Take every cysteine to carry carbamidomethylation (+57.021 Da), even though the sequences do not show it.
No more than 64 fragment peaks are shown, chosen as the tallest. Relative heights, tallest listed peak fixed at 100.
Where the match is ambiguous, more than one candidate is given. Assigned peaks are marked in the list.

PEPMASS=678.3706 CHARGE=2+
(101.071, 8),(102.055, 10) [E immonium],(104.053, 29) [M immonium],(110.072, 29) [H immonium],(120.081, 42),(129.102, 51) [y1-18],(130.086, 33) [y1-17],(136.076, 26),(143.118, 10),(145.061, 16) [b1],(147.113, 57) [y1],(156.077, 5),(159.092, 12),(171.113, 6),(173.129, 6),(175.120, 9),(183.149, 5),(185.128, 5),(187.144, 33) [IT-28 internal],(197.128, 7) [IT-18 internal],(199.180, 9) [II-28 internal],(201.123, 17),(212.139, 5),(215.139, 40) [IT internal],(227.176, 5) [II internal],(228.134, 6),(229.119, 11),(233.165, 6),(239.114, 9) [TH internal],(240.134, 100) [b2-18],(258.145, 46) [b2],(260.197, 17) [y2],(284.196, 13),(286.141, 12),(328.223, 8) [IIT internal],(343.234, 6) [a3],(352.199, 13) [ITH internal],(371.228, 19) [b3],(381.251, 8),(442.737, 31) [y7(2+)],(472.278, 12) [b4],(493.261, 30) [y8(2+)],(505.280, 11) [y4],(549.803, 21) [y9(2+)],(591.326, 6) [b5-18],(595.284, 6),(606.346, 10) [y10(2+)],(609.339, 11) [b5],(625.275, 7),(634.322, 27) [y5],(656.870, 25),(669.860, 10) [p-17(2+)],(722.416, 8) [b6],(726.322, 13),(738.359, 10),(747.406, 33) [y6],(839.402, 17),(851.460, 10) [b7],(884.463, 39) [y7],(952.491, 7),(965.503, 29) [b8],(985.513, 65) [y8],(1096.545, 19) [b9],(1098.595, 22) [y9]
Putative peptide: (+43.01)-TIITHIENMIK (highly likely, 90%)
Calculated mass: 1354.7279 Da
Precursor error: -0.9 ppm
Intensity explained: 76%
Bonds covered: 10 of 10
From protein: Large ribosomal subunit protein uL6 (NEMVEDRAFT_v1g242566, A7S3C2)
Location: 70-80
Neutral mass: 1354.727 Da
Order not fixed by the main ion series: none

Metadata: Species of origin: Nematostella vectensis. Digestion: trypsin. Data were collected with HCD fragmentation on Q Exactive.